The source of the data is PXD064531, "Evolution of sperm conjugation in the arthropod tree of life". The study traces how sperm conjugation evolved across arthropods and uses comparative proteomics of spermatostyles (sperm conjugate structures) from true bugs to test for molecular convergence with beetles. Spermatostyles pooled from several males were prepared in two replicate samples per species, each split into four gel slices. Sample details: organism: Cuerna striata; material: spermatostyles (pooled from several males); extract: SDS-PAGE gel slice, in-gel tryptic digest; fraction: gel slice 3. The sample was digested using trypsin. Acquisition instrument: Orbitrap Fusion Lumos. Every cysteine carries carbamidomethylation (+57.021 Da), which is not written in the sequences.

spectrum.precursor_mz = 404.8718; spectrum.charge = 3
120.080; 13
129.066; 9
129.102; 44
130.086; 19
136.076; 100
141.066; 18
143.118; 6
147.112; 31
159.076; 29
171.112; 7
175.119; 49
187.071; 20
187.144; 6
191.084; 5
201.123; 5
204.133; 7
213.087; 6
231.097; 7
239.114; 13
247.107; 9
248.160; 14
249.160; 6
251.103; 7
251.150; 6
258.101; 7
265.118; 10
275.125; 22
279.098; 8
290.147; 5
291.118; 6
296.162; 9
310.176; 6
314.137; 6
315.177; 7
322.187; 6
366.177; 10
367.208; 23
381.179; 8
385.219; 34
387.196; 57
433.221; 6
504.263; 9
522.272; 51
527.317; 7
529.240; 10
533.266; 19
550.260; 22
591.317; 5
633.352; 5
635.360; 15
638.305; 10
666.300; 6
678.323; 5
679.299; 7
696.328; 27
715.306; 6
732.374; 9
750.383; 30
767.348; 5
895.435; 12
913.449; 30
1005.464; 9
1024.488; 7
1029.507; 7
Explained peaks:
mz,ion
129.102,y1-H2O
130.086,y1-NH3
136.076,Y immonium
143.118,a2
147.112,y1
159.076,int(GE-CO)
171.112,b2
187.071,int(GE)
239.114,int(HT)
248.160,y2
251.103,int(YD-CO)
251.150,int(IH)
275.125,int(HH)
279.098,int(YD)
366.177,int(DIH)
367.208,y3-H2O
385.219,y3
504.263,y4-H2O
522.272,y4
529.240,int(YDIH)
550.260,y9++
635.360,y5
732.374,y6-H2O
750.383,y6
895.435,y7-H2O
913.449,y7
1024.488,y8-H2O
Shortlist:
1. LGEYDIHHTK	99%
Chemical formula: C54H81N15O17 | Error: +0.1 ppm | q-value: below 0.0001 | Neutral mass: 1211.594 Da